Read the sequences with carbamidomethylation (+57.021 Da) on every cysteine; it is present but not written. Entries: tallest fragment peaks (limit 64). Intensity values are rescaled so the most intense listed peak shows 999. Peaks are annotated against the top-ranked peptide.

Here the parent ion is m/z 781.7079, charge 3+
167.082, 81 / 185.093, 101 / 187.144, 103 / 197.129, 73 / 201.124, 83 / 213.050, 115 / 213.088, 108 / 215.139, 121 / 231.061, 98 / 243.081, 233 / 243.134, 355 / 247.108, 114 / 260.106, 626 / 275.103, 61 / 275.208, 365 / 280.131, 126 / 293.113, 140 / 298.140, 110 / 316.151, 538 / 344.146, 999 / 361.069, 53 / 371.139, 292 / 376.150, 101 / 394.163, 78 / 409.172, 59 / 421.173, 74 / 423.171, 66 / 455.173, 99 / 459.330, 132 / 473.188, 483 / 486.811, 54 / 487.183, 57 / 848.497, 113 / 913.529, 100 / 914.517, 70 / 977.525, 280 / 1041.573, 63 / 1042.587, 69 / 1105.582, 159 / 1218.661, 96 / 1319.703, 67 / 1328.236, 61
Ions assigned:
* 187.144 = TL-CO internal
* 197.129 = TL-H2O internal
* 213.050 = b2-H2O
* 215.139 = TL internal
* 231.061 = b2
* 243.134 = LE internal
* 260.106 = MQ internal
* 275.103 = YE-H2O internal
* 275.208 = y2
* 293.113 = YE internal
* 316.151 = a3
* 344.146 = b3
* 376.150 = YET-H2O internal
* 394.163 = YET internal
* 421.173 = QYE internal
* 423.171 = MQY internal
* 455.173 = b4-H2O
* 459.330 = y4
* 473.188 = b4
* 848.497 = y7
* 913.529 = y8-CH4SO
* 977.525 = y8
* 1105.582 = y9
* 1218.661 = y10
* 1319.703 = y11
Possible sequences:
1. [Formyl]-SDLEMQYETLQEELM[Oxidation]ALKK, probability 0.85
Modified residues: formylation on the N-terminus and oxidation on M15
Chemical formula: C100H163N23O37S2
Explained intensity: 76%
Cleavages seen: 10 of 18
Source protein: Keratin, type I cytoskeletal 9 (KRT9, P35527)
Position in protein: 272-290
Residues whose order the peaks leave open: S1-D2, M5-E8, E13-M15, A16-L17

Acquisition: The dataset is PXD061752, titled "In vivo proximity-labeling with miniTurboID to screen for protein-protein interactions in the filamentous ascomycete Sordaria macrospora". Sample source (organism): Sordaria macrospora. Sample conditions: material: mycelium, biotin affinity-enriched proteins; medium: Biomalt maize medium. Cleavage enzyme: trypsin. MS/MS acquired on Q Exactive HF. Fragments with a clear isotope pattern were recalculated as singly charged ions.